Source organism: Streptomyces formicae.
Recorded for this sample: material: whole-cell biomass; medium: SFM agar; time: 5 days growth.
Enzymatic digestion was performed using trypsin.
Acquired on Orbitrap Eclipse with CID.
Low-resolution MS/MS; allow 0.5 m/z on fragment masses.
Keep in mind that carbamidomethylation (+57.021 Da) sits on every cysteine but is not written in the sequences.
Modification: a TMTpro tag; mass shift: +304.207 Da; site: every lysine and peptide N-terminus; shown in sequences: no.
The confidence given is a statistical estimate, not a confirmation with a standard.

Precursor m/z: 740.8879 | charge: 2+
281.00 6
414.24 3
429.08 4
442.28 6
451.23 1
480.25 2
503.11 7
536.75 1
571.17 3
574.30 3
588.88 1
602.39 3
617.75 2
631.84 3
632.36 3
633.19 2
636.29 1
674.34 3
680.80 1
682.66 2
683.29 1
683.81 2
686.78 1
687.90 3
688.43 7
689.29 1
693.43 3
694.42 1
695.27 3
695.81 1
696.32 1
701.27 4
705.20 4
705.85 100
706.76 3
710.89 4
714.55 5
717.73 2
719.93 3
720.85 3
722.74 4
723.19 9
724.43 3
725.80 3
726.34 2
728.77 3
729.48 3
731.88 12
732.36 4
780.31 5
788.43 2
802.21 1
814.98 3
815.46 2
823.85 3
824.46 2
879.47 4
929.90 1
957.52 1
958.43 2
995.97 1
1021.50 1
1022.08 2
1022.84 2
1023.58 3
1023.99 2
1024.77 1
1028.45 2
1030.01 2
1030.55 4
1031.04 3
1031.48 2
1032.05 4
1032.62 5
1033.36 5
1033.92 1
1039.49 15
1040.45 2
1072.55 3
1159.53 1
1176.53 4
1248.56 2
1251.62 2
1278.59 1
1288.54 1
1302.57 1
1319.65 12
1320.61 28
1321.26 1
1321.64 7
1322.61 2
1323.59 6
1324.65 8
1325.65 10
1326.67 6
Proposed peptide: HCVSGGGLSFR
Estimated confidence: very high
Molecular formula: C57[13C]7H102N18[15N]2O18S; Theoretical neutral mass: 1479.7577 Da; Intensity explained: 15%; Bond coverage: 5 of 10; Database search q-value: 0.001; Precursor neutral mass: 1479.761 Da
Peak identities:
414.24 a1
442.28 b1
574.30 a2
602.39 b2
693.43 y7
694.42 y7 isotope
701.27 b3
731.88 prec-H2O 2+
780.31 y8
788.43 b4
879.47 y9
1039.49 y10
1040.45 y10 isotope
1072.55 b8